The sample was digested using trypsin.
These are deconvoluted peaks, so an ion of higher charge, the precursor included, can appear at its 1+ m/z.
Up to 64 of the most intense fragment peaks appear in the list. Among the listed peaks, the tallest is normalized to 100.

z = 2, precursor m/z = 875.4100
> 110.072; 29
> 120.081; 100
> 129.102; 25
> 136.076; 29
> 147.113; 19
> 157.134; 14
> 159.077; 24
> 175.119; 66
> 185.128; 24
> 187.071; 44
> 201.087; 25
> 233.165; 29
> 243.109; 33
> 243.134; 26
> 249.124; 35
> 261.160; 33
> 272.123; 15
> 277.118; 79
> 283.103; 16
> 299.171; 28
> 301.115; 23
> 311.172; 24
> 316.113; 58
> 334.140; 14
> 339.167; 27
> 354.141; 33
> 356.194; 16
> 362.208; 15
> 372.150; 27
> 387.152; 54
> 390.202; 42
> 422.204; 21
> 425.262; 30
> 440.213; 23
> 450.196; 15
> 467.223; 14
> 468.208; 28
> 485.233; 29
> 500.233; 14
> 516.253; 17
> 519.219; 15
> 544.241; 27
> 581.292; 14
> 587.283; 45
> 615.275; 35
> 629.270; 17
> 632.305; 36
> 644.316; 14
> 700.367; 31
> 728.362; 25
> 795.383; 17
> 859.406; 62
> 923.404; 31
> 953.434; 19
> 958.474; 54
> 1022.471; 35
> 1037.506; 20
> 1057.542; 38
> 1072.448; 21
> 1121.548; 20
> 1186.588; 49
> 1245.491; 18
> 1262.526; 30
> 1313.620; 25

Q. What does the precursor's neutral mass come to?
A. (m/z − 1.00728) × 2 = 1748.805 Da.

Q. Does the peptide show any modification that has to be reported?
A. Yes, report oxidation on M12.

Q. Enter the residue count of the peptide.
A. 15 residues.

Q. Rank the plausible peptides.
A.
* DAEALEVVSQWM[Oxidation]AER (confidence 99%)

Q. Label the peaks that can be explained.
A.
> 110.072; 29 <unknown>
> 120.081; 100 <unknown>
> 129.102; 25 <unknown>
> 136.076; 29 <unknown>
> 147.113; 19 <unknown>
> 157.134; 14 <unknown>
> 159.077; 24 <a2>
> 175.119; 66 <y1>
> 185.128; 24 <unknown>
> 187.071; 44 <b2>
> 201.087; 25 <unknown>
> 233.165; 29 <unknown>
> 243.109; 33 <unknown>
> 243.134; 26 <unknown>
> 249.124; 35 <unknown>
> 261.160; 33 <unknown>
> 272.123; 15 <unknown>
> 277.118; 79 <unknown>
> 283.103; 16 <unknown>
> 299.171; 28 <unknown>
> 301.115; 23 <unknown>
> 311.172; 24 <unknown>
> 316.113; 58 <b3>
> 334.140; 14 <unknown>
> 339.167; 27 <unknown>
> 354.141; 33 <unknown>
> 356.194; 16 <unknown>
> 362.208; 15 <unknown>
> 372.150; 27 <unknown>
> 387.152; 54 <b4>
> 390.202; 42 <unknown>
> 422.204; 21 <unknown>
> 425.262; 30 <unknown>
> 440.213; 23 <unknown>
> 450.196; 15 <unknown>
> 467.223; 14 <unknown>
> 468.208; 28 <unknown>
> 485.233; 29 <unknown>
> 500.233; 14 <b5>
> 516.253; 17 <unknown>
> 519.219; 15 <unknown>
> 544.241; 27 <unknown>
> 581.292; 14 <unknown>
> 587.283; 45 <unknown>
> 615.275; 35 <unknown>
> 629.270; 17 <b6>
> 632.305; 36 <unknown>
> 644.316; 14 <y5-CH4SO>
> 700.367; 31 <unknown>
> 728.362; 25 <unknown>
> 795.383; 17 <unknown>
> 859.406; 62 <y7-CH4SO>
> 923.404; 31 <y7>
> 953.434; 19 <unknown>
> 958.474; 54 <y8-CH4SO>
> 1022.471; 35 <y8>
> 1037.506; 20 <unknown>
> 1057.542; 38 <y9-CH4SO>
> 1072.448; 21 <unknown>
> 1121.548; 20 <y9>
> 1186.588; 49 <y10-CH4SO>
> 1245.491; 18 <unknown>
> 1262.526; 30 <unknown>
> 1313.620; 25 <unknown>

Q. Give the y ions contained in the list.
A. y1, y7, y8 and y9.

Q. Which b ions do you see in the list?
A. b2, b3, b4, b5 and b6.

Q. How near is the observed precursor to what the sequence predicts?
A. Theoretical m/z 875.4093; mass error +0.9 ppm.